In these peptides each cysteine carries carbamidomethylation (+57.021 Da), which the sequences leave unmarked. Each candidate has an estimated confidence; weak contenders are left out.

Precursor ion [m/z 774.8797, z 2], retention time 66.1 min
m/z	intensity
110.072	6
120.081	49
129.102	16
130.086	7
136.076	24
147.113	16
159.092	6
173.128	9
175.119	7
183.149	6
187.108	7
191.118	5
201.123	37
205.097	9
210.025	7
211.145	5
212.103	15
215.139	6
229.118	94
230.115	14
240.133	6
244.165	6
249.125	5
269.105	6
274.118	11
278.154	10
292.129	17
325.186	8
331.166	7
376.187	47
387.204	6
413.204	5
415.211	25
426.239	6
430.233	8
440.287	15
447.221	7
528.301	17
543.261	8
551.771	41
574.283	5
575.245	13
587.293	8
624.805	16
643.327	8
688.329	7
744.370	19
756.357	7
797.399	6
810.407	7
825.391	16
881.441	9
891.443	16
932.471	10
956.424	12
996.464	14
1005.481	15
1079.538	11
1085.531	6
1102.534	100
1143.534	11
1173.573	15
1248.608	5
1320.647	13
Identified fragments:
147.113 → y1 +K
278.154 → y2 +M
415.211 → y3 +H
528.301 → y4 +I
643.327 → y5 +D
744.370 → y6 +T
891.443 → y7 +F
1005.481 → y8 +N
1102.534 → y9 +P
551.771 → y9++
1173.573 → y10 +A
587.293 → y10++
1320.647 → y11 +F
229.118 → b2 +VE
376.187 → b3 +F
447.221 → b4 +A
129.102 → y1-H2O
130.086 → y1-NH3
543.261 → y9-NH3++
201.123 → a2
212.103 → int(PN)
249.125 → int(FT)
269.105 → int(HM)
575.245 → int(PNFTD)
688.329 → int(PNFTDI)
110.072 → immonium H
120.081 → immonium F
Assignment: VEFAPNFTDIHMK - very strong, 99%
Calculated mass: 1547.7442 Da; Error: +0.4 ppm; Share of listed intensity explained: 65%; Cleavages seen: 11 of 12; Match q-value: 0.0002; Precursor neutral mass: 1547.745 Da

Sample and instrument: Derived from Segatella baroniae B14. Experimental condition: strain: B14; material: cells; medium: M2-B. Digestion of the proteins employed trypsin. Run on Q Exactive HF, fragmented with HCD.